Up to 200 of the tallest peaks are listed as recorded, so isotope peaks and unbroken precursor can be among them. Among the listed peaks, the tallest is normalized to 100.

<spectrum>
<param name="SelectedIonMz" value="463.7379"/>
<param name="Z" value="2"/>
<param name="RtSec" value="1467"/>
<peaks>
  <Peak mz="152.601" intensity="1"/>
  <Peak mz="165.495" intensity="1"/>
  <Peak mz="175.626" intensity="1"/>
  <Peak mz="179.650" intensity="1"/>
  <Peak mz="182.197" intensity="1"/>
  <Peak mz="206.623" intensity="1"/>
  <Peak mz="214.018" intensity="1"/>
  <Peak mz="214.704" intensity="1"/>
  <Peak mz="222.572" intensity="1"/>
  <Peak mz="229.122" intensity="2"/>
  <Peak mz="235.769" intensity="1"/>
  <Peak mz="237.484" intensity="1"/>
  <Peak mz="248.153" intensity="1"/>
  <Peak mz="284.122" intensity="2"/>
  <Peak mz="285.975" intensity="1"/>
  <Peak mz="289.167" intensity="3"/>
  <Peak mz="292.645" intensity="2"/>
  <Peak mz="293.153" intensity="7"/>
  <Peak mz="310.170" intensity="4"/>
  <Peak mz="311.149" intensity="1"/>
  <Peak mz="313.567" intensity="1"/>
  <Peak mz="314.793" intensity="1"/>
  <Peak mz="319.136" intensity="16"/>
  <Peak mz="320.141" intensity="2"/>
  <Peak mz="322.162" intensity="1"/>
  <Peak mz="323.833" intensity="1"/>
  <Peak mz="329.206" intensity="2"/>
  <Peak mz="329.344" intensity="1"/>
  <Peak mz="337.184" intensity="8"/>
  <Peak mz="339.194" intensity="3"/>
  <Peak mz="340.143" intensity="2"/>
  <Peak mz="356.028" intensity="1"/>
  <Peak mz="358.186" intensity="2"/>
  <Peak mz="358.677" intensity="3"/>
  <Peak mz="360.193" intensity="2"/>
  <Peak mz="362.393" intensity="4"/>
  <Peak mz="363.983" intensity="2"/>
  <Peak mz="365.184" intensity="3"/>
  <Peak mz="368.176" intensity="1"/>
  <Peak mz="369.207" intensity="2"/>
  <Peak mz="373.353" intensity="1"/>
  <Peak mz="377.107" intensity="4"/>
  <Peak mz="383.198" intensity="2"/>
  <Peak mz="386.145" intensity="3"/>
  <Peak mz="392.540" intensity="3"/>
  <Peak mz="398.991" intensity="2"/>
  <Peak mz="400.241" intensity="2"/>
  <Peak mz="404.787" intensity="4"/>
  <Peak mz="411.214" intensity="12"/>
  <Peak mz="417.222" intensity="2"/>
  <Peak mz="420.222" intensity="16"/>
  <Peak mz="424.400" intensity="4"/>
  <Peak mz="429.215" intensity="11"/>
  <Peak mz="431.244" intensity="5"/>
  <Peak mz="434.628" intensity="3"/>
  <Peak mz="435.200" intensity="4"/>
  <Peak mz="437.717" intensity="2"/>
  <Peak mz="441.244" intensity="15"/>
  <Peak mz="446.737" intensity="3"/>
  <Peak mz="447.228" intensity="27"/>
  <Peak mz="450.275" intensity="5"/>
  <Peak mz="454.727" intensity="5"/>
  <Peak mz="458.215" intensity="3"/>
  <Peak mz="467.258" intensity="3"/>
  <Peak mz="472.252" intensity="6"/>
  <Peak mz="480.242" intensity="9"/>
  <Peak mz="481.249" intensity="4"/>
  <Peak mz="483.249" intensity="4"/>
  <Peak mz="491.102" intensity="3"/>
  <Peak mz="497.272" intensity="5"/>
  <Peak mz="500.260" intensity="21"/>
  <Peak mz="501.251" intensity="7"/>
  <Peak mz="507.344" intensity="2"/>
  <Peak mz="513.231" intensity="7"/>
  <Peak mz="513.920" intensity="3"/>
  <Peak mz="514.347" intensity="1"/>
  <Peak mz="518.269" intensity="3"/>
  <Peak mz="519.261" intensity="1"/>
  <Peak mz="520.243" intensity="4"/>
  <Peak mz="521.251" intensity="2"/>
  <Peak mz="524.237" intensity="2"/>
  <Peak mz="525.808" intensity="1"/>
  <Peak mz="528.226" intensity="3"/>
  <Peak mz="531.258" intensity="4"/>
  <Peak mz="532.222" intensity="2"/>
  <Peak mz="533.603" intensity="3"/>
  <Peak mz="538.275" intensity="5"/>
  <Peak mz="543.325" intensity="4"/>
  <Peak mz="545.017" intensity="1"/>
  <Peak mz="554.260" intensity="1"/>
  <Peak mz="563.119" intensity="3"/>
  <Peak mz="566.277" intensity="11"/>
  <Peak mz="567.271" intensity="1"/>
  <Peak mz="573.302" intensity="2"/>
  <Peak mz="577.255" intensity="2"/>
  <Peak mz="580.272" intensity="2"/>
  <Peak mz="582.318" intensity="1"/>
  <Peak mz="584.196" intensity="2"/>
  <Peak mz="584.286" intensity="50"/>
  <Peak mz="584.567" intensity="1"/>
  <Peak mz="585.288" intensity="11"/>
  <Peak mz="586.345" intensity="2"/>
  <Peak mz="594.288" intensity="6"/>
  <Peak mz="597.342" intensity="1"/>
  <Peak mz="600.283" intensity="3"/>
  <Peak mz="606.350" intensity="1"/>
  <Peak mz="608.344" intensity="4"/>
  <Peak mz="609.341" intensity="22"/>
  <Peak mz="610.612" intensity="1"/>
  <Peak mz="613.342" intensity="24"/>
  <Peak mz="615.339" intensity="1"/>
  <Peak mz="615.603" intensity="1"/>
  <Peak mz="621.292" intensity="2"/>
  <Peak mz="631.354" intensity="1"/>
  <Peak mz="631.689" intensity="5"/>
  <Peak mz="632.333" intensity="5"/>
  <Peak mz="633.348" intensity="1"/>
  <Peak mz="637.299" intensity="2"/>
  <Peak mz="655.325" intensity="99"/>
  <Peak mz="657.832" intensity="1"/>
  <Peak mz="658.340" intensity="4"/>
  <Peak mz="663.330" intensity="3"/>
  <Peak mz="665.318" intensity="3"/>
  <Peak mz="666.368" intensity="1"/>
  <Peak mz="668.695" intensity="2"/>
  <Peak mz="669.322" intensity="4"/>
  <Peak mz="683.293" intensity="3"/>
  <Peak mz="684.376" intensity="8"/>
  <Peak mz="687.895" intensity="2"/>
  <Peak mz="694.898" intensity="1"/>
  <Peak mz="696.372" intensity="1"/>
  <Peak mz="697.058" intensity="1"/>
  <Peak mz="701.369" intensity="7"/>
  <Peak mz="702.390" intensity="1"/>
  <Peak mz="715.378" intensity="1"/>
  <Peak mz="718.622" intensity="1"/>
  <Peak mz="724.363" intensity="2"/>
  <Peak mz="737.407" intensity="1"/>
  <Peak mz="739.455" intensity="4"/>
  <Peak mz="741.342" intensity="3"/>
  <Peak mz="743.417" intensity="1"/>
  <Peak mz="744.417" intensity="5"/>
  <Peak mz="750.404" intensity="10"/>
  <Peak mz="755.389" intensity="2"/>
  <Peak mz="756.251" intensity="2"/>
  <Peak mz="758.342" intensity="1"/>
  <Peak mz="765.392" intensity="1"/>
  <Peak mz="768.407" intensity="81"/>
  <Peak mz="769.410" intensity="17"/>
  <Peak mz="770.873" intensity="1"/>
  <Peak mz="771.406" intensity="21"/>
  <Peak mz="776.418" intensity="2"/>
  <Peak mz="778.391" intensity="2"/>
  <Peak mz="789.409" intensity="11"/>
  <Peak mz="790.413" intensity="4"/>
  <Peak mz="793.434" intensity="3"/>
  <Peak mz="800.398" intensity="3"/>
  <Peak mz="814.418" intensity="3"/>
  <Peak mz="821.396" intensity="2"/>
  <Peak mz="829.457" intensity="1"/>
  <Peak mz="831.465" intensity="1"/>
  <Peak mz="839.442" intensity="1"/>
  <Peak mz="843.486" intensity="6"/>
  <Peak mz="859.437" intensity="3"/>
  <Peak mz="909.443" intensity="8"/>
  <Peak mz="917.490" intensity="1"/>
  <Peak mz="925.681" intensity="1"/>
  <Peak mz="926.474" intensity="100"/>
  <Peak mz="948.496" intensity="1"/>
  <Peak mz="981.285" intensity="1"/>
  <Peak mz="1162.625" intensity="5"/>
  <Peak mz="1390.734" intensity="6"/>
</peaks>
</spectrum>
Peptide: SALAHKYH
Conf.: very high, 99%
Runners-up: none found
Modified residues: none
Chemical formula: C42H63N13O11
Monoisotopic mass: 925.4770 Da
Matched intensity: 54%
Backbone bonds with an ion: 7 of 7
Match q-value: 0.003
Neutral mass: 925.461 Da
Explained peaks: parent = 926.474, y5 = 655.325, y6 = 768.407, y4 = 584.286, y3 = 447.228, internal AHKY = 500.260, b7 = 771.406, y6 M+1 = 769.410, y7^2+ = 420.222, y2 = 319.136, y3-H2O = 429.215, y4 M+1 = 585.288, y4-H2O = 566.277, b5 = 480.242, parent-H2O^2+ = 454.727, internal LAHK = 450.275, b6 = 608.344, b5 M+1 = 481.249, y4^2+ = 292.645, y2 M+1 = 320.141, a7 = 743.417, y7 = 839.442, y4-H2O M+1 = 567.271

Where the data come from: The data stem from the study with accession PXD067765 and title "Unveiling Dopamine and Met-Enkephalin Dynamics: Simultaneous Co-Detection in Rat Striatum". This sample is of Rattus norvegicus origin. The sample: material: striatal slice releasate; extract: C18 microbead capture. The peptides were not produced by a protease digestion step. Mass spectrometer used: timsTOF Pro 2.